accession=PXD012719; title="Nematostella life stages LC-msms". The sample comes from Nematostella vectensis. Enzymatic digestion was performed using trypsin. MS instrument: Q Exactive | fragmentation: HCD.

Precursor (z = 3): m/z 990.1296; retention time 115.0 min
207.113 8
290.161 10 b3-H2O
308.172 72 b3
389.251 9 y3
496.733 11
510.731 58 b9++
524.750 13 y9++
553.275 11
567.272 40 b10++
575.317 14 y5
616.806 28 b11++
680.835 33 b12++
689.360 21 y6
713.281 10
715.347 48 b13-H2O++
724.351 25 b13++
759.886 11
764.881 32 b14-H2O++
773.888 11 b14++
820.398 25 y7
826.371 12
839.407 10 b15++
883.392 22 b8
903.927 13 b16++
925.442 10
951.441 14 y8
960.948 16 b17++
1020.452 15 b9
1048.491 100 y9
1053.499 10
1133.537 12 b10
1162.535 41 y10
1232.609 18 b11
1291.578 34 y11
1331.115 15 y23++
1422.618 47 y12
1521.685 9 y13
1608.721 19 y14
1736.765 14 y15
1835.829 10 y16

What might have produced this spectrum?
LGHPDEYAHLVQSVMENPMMNGETIR
Estimated probability: 0.99
Other contenders: none

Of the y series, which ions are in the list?
y3, y5, y6, y7, y8, y9, y10, y11, y12, y13, y14, y15, y16 and y23.

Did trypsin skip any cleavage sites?
None present.

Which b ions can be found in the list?
b3, b8, b9, b10, b11, b12, b13, b14, b15, b16 and b17.

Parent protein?
3-hydroxyacyl-CoA dehydrogenase type-2 (NEMVEDRAFT_v1g163220, A7RVM2), residues 225 to 250.